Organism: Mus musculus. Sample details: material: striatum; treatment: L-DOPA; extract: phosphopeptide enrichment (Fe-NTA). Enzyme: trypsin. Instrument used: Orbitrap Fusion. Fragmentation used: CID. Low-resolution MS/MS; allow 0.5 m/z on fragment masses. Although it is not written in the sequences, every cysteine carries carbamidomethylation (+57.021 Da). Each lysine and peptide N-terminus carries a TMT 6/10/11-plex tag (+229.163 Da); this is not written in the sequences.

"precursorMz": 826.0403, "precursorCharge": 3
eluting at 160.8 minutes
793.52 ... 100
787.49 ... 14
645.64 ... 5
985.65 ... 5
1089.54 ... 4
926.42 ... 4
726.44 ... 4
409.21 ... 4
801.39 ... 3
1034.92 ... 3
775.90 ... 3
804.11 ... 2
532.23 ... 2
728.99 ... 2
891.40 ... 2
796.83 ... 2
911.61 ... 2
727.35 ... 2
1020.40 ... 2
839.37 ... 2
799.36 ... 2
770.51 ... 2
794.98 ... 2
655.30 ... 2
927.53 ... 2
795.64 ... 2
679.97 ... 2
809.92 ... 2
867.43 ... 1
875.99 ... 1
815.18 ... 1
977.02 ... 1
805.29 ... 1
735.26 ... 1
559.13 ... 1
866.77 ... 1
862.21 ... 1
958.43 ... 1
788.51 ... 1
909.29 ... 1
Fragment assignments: 409.21 (y3 +FSR), 726.44 (y6 +AMD), 926.42 (y8 +SL), 532.23 (y9++ +H), 728.99 (y12++ +S(ph)PE), 891.40 (b6), 1020.40 (b7 +E), 775.90 (b11++), 911.61 (b14++ +SLA), 1034.92 (b16++ +MD), 1089.54 (b8-H3PO4), 985.65 (b16-H3PO4++), 927.53 (y8 iso1)
Best match: SIEFGQES(ph)PEHSLAMDFSR (0.99)
PTMs: phosphorylation on S8
Theoretical neutral mass: 2475.0980 Da
Matched intensity: 20%
Neutral mass: 2475.099 Da
Order not fixed by the main ion series: S1-Q6, S8-E10, S12-L13, M15-D16, F17-R19